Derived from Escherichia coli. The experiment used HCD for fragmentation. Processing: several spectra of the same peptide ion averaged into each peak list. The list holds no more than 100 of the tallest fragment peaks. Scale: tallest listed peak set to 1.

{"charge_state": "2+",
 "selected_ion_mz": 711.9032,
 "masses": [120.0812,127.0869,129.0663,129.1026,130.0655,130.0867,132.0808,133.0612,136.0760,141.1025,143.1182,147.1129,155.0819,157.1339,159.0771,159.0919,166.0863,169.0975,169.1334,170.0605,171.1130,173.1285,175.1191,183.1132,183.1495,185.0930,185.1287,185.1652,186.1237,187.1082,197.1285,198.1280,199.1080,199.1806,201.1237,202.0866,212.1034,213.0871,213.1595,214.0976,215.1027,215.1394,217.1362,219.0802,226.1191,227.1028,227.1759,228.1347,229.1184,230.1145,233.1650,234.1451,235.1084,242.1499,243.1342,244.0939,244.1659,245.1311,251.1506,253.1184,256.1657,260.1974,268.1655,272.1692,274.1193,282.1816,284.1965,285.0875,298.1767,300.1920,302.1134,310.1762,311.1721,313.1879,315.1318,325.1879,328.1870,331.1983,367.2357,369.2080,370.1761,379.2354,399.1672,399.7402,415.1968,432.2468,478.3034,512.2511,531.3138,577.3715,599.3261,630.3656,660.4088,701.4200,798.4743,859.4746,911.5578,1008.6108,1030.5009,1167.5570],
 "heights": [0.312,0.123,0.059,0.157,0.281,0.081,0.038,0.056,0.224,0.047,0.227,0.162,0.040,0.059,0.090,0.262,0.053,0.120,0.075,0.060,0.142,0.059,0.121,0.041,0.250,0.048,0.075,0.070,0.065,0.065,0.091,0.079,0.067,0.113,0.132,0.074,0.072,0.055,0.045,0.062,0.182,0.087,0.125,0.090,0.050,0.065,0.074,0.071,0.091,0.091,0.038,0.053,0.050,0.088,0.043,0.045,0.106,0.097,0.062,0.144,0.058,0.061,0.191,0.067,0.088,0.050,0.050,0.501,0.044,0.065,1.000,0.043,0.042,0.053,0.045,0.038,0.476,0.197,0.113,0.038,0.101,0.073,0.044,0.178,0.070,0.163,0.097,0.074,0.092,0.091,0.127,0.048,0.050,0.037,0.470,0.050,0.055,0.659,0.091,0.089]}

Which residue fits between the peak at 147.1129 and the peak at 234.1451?
Spacing 87.0322 -> serine (S), residue mass 87.0320.

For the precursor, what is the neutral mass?
Neutral mass = 2 × (m/z − 1.00728) = 1421.792 Da.

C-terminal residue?
K, lysine.

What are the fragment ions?
147.1129 y1, 234.1451 y2, 331.1983 y3, 432.2468 y4, 531.3138 y5, 701.4200 y7, 798.4743 y8, 399.7402 y8^2, 911.5578 y9, 1008.6108 y10, 302.1134 b2, 415.1968 b3, 512.2511 b4, 129.1026 y1-H2O, 130.0867 y1-NH3, 313.1879 y3-H2O, 274.1193 a2, 268.1655 internal-PAV, 282.1816 internal-LPA, 298.1767 internal-VTP, 300.1920 internal-VVT, 367.2357 internal-PAVV, 379.2354 internal-PLPA, 478.3034 internal-PLPAV, 577.3715 internal-PLPAVV, 159.0919 imm W

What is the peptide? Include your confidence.
WDIPLPAVVTPSK
Probability: 0.99